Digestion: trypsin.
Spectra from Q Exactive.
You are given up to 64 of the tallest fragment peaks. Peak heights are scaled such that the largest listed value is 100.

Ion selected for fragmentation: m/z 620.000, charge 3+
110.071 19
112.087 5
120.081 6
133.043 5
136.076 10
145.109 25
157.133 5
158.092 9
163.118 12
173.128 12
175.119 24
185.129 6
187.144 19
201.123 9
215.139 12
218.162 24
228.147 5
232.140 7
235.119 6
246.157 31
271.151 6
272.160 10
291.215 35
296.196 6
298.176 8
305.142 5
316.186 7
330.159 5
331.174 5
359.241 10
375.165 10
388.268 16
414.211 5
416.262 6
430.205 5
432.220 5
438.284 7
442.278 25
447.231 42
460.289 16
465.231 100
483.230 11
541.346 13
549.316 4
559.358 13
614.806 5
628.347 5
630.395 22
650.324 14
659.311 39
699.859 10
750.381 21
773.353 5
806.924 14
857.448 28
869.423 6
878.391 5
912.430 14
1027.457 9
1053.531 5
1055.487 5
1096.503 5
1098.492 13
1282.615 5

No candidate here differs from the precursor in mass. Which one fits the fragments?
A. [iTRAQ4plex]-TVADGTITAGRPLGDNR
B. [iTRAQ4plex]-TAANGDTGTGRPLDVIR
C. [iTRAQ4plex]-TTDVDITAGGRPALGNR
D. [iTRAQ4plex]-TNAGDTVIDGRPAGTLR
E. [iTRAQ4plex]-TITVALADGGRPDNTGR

Choice E ([iTRAQ4plex]-TITVALADGGRPDNTGR). The number of matched b and y ions is 4 for A, 3 for B, 3 for C, 4 for D and 16 for E.

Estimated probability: 0.99
Ions assigned:
  112.09 imm(R-NH3)
  145.11 cleaved tag
  157.13 int(AL-CO)
  158.09 y1-NH3
  173.13 int(TV-CO)
  175.12 y1
  185.13 int(AL)
  187.14 int(IT-CO)
  201.12 int(TV)
  215.14 int(IT)
  218.16 a1
  232.14 y2
  246.16 b1
  271.15 int(GGR)
  272.16 int(TVA)
  330.16 y6++
  359.24 b2
  430.21 y4-NH3
  442.28 b3-H2O
  447.23 y4
  460.29 b3
  465.23 y9++
  483.23 int(RPDN)
  541.35 b4-H2O
  559.36 b4
  614.81 y12++
  630.40 b5
  650.32 y13++
  659.31 y6
  699.86 y14++
  750.38 y15++
  806.92 y16++
  912.43 y9-NH3
  1027.46 y10-NH3
  1098.49 y11-NH3
  1282.62 y13-NH3